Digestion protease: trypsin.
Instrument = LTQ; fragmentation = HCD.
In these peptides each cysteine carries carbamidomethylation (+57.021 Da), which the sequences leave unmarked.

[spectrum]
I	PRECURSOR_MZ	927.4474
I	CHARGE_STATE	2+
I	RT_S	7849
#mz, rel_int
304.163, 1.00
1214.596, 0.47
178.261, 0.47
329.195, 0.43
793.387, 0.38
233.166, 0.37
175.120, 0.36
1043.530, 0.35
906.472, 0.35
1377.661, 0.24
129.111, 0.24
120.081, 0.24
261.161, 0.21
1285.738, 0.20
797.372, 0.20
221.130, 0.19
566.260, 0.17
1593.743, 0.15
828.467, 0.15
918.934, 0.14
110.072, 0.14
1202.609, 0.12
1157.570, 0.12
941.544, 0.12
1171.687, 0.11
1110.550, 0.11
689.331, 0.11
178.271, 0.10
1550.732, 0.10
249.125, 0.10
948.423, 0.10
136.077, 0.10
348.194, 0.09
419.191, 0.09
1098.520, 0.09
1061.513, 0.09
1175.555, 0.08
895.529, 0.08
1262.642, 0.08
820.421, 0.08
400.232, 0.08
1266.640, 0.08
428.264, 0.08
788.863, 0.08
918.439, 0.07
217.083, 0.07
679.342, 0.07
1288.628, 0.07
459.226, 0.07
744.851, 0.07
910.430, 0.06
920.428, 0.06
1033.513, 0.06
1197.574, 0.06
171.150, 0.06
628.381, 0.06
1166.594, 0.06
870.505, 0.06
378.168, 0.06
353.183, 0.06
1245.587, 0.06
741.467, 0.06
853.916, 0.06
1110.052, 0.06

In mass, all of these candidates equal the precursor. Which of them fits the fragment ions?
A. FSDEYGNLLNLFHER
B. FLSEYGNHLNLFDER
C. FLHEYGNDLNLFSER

(B)
The b and y ion matches total 4 for A, 22 for B and 7 for C.

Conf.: near certain, 99%
Peak assignments:
175.12 y1
304.16 y2
419.19 y3
566.26 y4
679.34 y5
793.39 y6
906.47 y7
1043.53 y8
1157.57 y9
1214.60 y10
1377.66 y11
689.33 y11 2+
1593.74 y13
797.37 y13 2+
853.92 y14 2+
261.16 b2
348.19 b3
948.42 b8
1061.51 b9
1175.56 b10
1288.63 b11
1550.73 b13
1197.57 y10-NH3
744.85 y12-H2O 2+
788.86 y13-NH3 2+
459.23 b4-H2O
233.17 a2
920.43 a8
1033.51 a9
918.44 precursor-H2O 2+
918.93 precursor-NH3 2+
217.08 int. SE
110.07 imm. H
120.08 imm. F
136.08 imm. Y